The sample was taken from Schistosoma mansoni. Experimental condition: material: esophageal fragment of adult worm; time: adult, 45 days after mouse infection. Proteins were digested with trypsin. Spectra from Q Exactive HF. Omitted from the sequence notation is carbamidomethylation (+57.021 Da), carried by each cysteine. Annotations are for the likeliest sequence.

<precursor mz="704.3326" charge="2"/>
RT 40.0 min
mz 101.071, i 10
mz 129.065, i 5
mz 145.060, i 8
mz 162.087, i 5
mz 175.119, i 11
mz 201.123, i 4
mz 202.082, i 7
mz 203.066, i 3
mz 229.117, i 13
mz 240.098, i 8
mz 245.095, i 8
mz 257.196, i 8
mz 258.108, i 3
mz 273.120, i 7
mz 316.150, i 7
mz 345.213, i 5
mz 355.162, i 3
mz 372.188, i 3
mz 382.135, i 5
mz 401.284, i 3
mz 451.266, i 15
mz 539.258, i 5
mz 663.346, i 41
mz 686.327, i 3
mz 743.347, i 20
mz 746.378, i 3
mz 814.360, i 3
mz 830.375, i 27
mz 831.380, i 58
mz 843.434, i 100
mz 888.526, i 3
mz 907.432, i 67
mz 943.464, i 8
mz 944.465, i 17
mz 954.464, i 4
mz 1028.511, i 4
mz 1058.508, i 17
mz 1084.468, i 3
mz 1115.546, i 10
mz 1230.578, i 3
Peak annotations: 101.071 (imm. Q) | 175.119 (y1+) | 201.123 (a2+) | 229.117 (b2+) | 273.120 (int(SGQ)) | 316.150 (b3+) | 355.162 (b4-H2O+) | 451.266 (y3+) | 663.346 (y5+) | 746.378 (y6-CH4SO+) | 843.434 (y7-CH4SO+) | 907.432 (y7+) | 1028.511 (y9-CH4SO+) | 1115.546 (y10-CH4SO+) | 1230.578 (y11-CH4SO+)
Possible peptides:
  LDSGQPM[+15.9949]PDYLR (confidence 99%)
Mods: oxidation on M7
Chemical formula: C60H94N16O21S
Theoretical neutral mass: 1406.6500 Da
Backbone bonds with an ion: 6 of 11
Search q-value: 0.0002
Order not shown by the fragments: L1-D2, G4-Q5, P6-M7, P8-D9, Y10-L11
Looks chimeric with: SGGM[+15.9949]NLSGFSNYR/2 at m/z 703.31, with 145.060 (b2+) | 202.082 (b3+) | 539.258 (y4+) | 686.327 (y5+) | 743.347 (y6+) | 830.375 (y7+) | 943.464 (y8+)